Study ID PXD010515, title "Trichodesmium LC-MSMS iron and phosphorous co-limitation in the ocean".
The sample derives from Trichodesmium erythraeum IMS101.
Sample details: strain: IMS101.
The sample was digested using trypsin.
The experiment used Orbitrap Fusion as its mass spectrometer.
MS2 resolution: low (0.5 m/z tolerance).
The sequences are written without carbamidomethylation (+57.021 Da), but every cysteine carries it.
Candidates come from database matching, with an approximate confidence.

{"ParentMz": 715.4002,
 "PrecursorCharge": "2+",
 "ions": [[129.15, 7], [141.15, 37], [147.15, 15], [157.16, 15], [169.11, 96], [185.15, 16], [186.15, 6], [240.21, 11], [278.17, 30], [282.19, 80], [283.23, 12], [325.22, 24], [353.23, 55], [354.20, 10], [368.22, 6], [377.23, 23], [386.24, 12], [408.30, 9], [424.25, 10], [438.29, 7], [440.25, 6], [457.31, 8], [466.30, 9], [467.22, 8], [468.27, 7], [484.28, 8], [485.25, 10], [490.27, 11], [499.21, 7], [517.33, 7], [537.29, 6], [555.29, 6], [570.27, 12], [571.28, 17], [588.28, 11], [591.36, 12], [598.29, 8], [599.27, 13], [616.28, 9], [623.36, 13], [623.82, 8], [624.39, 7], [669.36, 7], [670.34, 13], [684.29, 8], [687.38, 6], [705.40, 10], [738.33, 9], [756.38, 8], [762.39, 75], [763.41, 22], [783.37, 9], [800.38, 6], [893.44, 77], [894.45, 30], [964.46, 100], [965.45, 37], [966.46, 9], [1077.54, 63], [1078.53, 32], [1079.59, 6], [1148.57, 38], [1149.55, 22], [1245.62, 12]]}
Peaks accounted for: 129.15: y1-H2O | 147.15: y1 | 157.16: a2 | 185.15: b2 | 278.17: y2 | 282.19: b3 | 325.22: a4 | 353.23: b4 | 354.20: b4 M+1 | 377.23: y3 | 438.29: a5 | 466.30: b5 | 490.27: y4 | 537.29: b6 | 591.36: y5 | 623.36: y12^2+ | 687.38: y6-H2O | 705.40: y6 | 762.39: y7 | 763.41: y7 M+1 | 893.44: y8 | 894.45: y8 M+1 | 964.46: y9 | 965.45: y9 M+1 | 1077.54: y10 | 1078.53: y10 M+1 | 1148.57: y11 | 1149.55: y11 M+1 | 1245.62: y12
Rank 1: LAPALAMGNTLVMK - secure, 99%
PTMs: none | Explained intensity: 67% | Backbone bonds with an ion: 12 of 13 | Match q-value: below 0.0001 | Stretches of unproven order: L1-A2